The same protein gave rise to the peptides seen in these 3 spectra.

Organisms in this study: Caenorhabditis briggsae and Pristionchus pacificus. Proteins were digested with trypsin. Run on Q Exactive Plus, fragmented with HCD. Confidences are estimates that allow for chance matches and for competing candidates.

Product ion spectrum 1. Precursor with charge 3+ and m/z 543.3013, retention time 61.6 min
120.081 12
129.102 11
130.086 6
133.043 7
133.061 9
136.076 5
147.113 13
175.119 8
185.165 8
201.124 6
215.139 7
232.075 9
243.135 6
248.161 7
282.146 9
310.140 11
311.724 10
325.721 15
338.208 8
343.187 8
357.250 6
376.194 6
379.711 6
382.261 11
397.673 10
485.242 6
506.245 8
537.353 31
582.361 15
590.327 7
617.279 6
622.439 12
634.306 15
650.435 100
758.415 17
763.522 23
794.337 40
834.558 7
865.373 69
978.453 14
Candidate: LRPGLLIAC(+57.02)QEETK (confidence 99%)
Ion assignments:
- 147.113: y1
- 248.161: y2
- 506.245: y4
- 634.306: y5
- 794.337: y6
- 397.673: y6^2+
- 865.373: y7
- 978.453: y8
- 537.353: b5
- 650.435: b6
- 325.721: b6^2+
- 763.522: b7
- 382.261: b7^2+
- 834.558: b8
- 129.102: y1-18
- 130.086: y1-17
- 617.279: y5-17
- 175.119: b3-18^2+
- 622.439: a6
- 232.075: internal-AC(+57.02)
- 133.043: imm C(cam)

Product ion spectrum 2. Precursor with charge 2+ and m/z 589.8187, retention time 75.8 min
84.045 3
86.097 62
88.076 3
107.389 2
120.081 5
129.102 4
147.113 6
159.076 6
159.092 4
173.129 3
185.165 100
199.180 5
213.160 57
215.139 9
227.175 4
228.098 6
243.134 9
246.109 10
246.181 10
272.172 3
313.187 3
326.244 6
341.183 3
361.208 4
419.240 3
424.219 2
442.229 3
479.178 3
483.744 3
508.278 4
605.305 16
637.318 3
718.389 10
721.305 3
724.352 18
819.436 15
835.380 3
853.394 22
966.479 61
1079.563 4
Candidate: VILESEFDVK (confidence 99%)
Ion assignments:
- 147.113: y1
- 246.181: y2
- 361.208: y3
- 508.278: y4
- 637.318: y5
- 724.352: y6
- 853.394: y7
- 966.479: y8
- 483.744: y8^2+
- 1079.563: y9
- 213.160: b2
- 326.244: b3
- 129.102: y1-18
- 835.380: y7-18
- 185.165: a2
- 199.180: internal-IL-28
- 215.139: internal-LE-28
- 227.175: internal-IL
- 243.134: internal-LE
- 479.178: internal-SEFD
- 84.045: imm E-18
- 86.097: imm L/I
- 120.081: imm F

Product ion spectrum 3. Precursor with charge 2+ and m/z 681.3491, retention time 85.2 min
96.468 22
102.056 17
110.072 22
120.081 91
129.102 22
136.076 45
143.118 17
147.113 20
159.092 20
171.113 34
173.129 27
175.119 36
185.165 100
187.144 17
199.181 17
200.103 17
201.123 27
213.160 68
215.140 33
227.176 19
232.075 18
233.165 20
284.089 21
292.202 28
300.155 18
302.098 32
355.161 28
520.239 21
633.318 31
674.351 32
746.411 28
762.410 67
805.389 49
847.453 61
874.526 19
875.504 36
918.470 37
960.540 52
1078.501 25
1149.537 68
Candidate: VIAC(+57.02)LMDALEAR (confidence 99%)
Ion assignments:
- 175.119: y1
- 674.351: y6
- 805.389: y7
- 918.470: y8
- 1078.501: y9
- 1149.537: y10
- 213.160: b2
- 185.165: a2
- 300.155: internal-DAL
- 102.056: imm E

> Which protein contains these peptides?
Golgi apparatus protein 1 (WBGene00092438, A0A8R1U4X7, Pristionchus pacificus).

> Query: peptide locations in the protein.
LRPGLLIACQEETK (973-986), VILESEFDVK (1039-1048), VIACLMDALEAR (1140-1151).

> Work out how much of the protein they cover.
36 of 1233 residues, which is 3%.